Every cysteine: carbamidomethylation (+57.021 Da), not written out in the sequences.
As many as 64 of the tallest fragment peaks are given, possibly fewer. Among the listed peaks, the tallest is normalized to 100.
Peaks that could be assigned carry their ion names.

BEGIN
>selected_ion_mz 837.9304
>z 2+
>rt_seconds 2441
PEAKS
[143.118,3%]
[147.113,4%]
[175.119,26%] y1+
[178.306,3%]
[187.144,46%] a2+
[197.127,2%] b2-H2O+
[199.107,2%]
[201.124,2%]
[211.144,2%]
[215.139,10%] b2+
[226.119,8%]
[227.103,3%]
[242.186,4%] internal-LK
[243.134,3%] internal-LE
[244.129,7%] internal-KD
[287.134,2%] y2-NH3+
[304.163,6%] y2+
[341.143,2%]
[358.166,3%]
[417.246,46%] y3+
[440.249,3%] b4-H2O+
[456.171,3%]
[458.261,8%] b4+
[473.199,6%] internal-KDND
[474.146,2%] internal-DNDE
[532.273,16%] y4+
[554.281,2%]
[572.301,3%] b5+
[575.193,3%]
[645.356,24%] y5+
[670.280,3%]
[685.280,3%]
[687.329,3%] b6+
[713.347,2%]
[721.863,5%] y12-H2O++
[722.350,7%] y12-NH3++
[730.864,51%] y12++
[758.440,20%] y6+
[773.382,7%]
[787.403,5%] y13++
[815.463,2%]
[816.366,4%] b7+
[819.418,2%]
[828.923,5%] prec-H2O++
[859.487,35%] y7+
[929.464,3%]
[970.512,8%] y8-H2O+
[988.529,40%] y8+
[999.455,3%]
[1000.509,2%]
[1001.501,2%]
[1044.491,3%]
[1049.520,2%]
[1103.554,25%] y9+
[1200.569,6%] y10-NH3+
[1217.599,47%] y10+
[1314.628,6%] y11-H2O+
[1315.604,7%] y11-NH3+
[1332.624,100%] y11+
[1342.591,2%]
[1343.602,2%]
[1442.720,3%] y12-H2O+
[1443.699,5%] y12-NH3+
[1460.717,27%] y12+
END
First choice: TLKDNDETILDLER [0.65] / TLKDNEDTILDLER [0.10] / anything else [0.25]
Neutral mass: 1673.846 Da

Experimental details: Recorded for this sample: organism: Dichocoenia stokesii; material: coral nubbin (tissue with skeleton). Protease: trypsin. The data come from Orbitrap Fusion Lumos.